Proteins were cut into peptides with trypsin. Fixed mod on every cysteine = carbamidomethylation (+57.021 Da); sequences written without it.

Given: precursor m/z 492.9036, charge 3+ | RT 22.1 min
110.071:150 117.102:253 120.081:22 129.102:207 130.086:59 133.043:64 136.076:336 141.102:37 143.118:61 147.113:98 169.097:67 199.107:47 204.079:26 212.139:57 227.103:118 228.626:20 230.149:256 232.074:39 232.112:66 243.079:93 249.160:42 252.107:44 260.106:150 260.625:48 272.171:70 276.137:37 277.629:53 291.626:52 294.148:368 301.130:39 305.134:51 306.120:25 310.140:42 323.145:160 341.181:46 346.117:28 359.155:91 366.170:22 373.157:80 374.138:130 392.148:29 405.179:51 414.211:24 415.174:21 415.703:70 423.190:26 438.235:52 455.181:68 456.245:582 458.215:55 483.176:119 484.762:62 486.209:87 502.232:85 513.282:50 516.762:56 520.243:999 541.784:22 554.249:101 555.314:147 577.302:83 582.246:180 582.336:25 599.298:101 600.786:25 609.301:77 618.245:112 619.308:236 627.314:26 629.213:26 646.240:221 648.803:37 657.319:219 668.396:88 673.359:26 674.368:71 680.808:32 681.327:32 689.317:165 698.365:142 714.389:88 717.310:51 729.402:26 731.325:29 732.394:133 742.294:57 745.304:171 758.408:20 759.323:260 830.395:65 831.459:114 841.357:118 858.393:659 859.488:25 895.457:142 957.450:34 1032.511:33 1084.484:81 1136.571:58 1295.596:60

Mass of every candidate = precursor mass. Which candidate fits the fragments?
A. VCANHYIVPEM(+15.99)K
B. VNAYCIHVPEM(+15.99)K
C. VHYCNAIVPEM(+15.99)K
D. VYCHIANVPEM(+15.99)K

The answer is A.

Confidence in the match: secure, 99%
Fragment annotation: 147.113 = y1, 294.148 = y2, 423.190 = y3, 520.243 = y4, 260.625 = y4++, 619.308 = y5, 732.394 = y6, 895.457 = y7, 1032.511 = y8, 516.762 = y8++, 609.301 = y10++, 689.317 = y11++, 260.106 = b2, 582.246 = b5, 291.626 = b5++, 745.304 = b6, 373.157 = b6++, 858.393 = b7, 957.450 = b8, 129.102 = y1-H2O, 130.086 = y1-NH3, 230.149 = y2-CH4SO, 276.137 = y2-H2O, 405.179 = y3-H2O, 456.245 = y4-CH4SO, 502.232 = y4-H2O, 228.626 = y4-CH4SO++, 555.314 = y5-CH4SO, 668.396 = y6-CH4SO, 714.389 = y6-H2O, 831.459 = y7-CH4SO, 484.762 = y8-CH4SO++, 577.302 = y10-CH4SO++, 600.786 = y10-NH3++, 657.319 = y11-CH4SO++, 680.808 = y11-NH3++, 841.357 = b7-NH3, 232.112 = a2, 554.249 = a5, 717.310 = a6, 830.395 = a7, 199.107 = int. PE-CO, 204.079 = int. CA-CO, 227.103 = int. PE, 232.074 = int. CA, 252.107 = int. NH, 301.130 = int. HY, 323.145 = int. ANH, 346.117 = int. CAN, 374.138 = int. PEM(+15.99), 414.211 = int. HYI, 415.174 = int. NHY, 483.176 = int. CANH, 486.209 = int. ANHY, 513.282 = int. HYIV, 110.071 = H immonium, 133.043 = C(cam) immonium, 136.076 = Y immonium